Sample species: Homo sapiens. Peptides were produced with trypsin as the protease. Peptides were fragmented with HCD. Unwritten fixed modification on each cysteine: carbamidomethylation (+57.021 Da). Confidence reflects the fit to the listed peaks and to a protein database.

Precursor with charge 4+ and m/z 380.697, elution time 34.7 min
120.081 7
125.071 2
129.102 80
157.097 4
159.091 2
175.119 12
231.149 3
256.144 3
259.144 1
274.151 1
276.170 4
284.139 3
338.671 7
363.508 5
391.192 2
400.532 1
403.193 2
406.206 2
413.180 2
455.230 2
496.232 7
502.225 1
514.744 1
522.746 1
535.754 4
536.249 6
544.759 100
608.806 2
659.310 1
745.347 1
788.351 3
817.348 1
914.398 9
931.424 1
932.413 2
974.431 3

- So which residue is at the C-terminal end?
  Arginine [R].

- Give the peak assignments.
  175.119: y1, 391.192: y3, 274.151: y4++, 338.671: y5++, 403.193: y6++, 496.232: y7++, 544.759: y8++, 363.508: y8+++, 608.806: y9++, 406.206: y9+++, 455.230: y10+++, 157.097: b2, 659.310: y5-NH3, 788.351: y6-NH3, 974.431: y7-NH3, 535.754: y8-H2O++, 536.249: y8-NH3++, 129.102: a2, 276.170: a3, 256.144: int(PW-CO), 284.139: int(PW), 413.180: int(PWE), 502.225: int(ERTD), 120.081: imm. F, 159.091: imm. W

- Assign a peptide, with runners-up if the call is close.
  GVFKPWEERTDR, 99%

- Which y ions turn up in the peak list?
  y1, y3, y4, y5, y6, y7, y8, y9 and y10.

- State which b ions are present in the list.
  b2.